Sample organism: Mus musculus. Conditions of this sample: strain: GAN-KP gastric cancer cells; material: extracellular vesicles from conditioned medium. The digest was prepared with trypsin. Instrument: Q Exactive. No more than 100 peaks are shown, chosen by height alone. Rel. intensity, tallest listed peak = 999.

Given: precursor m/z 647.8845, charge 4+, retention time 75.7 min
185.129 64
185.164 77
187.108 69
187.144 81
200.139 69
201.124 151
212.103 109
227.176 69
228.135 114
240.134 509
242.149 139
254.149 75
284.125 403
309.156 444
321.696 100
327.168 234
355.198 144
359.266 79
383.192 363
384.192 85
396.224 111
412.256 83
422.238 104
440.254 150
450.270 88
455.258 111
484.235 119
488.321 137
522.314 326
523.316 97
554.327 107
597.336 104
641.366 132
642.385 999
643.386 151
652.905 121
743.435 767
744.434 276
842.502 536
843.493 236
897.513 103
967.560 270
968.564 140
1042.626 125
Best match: VGGINLLTAGALAGVPAASLVTPADVIK (prob. 90%)
Modified residues: none
Molecular formula: C117H202N30O35
Calculated monoisotopic mass: 2587.4949 Da
Share of listed intensity explained: 63%
Bonds covered: 7 of 27
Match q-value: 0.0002
Taxon: Mus musculus
Precursor neutral mass: 2587.509 Da
Order taken from the database: V1-L6, L7-A11, L12-A18, S19-L20, P23-D25, V26-K28
Identified fragments: {"228.135": "internal GGI", "240.134": "internal PAA", "242.149": "internal GAL", "254.149": "internal GVP", "284.125": "internal PAD", "321.696": "y6++", "327.168": "internal PAAS", "359.266": "y3", "383.192": "internal PADV", "440.254": "internal PAASL", "554.327": "b6", "642.385": "y6", "643.386": "y6 isotope", "743.435": "y7", "744.434": "y7 isotope", "842.502": "y8", "967.560": "b11", "968.564": "b11 isotope", "1042.626": "y10"}